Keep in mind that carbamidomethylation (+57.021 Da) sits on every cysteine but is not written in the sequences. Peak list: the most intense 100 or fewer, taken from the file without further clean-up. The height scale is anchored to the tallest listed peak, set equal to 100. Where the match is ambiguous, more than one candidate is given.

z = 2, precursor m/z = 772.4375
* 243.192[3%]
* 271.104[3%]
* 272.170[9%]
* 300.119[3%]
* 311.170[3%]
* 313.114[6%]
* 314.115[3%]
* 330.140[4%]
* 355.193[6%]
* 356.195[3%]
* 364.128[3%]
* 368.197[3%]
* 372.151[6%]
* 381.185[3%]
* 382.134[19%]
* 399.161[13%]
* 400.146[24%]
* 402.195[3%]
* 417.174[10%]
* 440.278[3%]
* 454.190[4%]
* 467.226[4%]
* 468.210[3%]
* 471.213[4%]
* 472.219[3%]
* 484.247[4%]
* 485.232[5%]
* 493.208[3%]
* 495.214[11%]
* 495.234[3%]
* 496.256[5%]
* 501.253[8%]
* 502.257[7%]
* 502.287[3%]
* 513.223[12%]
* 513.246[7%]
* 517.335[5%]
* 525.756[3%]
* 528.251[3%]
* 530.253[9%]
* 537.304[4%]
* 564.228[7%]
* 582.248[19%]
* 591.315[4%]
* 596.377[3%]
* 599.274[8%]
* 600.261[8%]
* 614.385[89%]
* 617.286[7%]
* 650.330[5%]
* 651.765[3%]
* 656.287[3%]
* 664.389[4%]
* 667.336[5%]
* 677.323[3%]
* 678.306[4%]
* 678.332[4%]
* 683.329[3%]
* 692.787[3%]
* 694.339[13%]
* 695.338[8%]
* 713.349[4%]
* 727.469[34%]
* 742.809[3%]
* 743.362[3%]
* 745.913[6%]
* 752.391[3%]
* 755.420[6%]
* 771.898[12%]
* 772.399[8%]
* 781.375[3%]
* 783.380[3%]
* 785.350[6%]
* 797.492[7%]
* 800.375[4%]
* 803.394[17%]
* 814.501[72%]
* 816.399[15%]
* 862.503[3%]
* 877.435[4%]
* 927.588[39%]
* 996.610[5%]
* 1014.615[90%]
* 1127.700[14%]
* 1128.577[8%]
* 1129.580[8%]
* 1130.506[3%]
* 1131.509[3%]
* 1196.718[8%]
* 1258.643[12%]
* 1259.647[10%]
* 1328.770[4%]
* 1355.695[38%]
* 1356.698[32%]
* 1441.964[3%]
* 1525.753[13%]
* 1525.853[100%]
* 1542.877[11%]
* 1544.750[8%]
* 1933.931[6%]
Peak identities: y5 = 517.335 | y6 = 614.385 | y7 = 727.469 | y8 = 814.501 | y9 = 927.588 | y10 = 1014.615 | y11 = 1127.700 | y13 = 1328.770 | b3 = 330.140 | b4 = 417.174 | b5 = 530.253 | b6 = 617.286 | y6-H2O = 596.377 | y10-H2O = 996.610 | y12-H2O = 1196.718 | b3-NH3 = 313.114 | b4-H2O = 399.161 | b4-NH3 = 400.146 | b5-NH3 = 513.223 | b6-H2O = 599.274 | b6-NH3 = 600.261 | b7-NH3 = 713.349 | b8-NH3 = 800.375 | a5 = 502.257 | internal PSLG = 355.193 | internal SNSL = 402.195 | internal PSLG M+1 = 356.195
Putative peptide: QSNSLSISLPSLGIK, 0.99
Molecular formula: C67H118N18O23 | Precursor mass error: -0.8 ppm | Matched intensity: 46% | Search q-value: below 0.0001 | Stretches of unproven order: Q1-S2, S11-K15

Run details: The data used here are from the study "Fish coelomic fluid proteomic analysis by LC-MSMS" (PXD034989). Whole fluids stacked on NuPAGE gel and in-gel trypsin digested; HPLC fractions digested in solution. nanoLC on Aurora C18 column with 120 min (fluids) or 40 min (fractions) gradient, timsTOF Pro PASEF DDA. The peptides come from proteins digested with trypsin. The instrument used was timsTOF Pro.